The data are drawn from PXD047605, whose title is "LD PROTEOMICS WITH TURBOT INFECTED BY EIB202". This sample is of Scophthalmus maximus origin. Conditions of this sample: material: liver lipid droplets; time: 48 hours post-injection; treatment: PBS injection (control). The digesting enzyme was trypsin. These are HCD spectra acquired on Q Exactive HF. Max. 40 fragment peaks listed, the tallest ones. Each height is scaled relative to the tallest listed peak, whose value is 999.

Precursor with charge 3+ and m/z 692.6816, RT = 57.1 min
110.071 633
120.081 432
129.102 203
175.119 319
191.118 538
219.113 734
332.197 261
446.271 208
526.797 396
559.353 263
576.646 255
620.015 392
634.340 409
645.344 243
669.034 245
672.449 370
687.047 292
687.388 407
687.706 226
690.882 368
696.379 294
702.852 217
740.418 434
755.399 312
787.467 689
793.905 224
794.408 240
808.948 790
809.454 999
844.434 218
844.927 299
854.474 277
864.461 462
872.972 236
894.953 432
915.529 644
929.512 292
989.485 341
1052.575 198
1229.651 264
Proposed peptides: {"VGMTTDEIDFIVHQETIK": 0.90}
PTMs: none
Calculated mass: 2075.0245 Da
Precursor mass error: -0.7 ppm
Intensity explained: 21%
Cleavages seen: 6 of 17
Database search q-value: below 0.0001
Precursor neutral mass: 2075.023 Da
Order taken from the database: V1-M3, D6-I8, D9-I11, H13-K18
Fragment matches: 110.071 = imm(H); 120.081 = imm(F); 129.102 = a2; 755.399 = y6; 793.905 = y13(2+); 794.408 = y13(2+) iso1; 844.434 = y14(2+); 854.474 = y7; 894.953 = y15(2+); 1229.651 = y10
Probable co-eluting peptide: AFLQHVLSQHQDLLSAIR (3+), giving 175.119 = y1; 219.113 = b2; 332.197 = b3; 446.271 = y4; 559.353 = y5; 696.379 = b6; 787.467 = y7; 915.529 = y8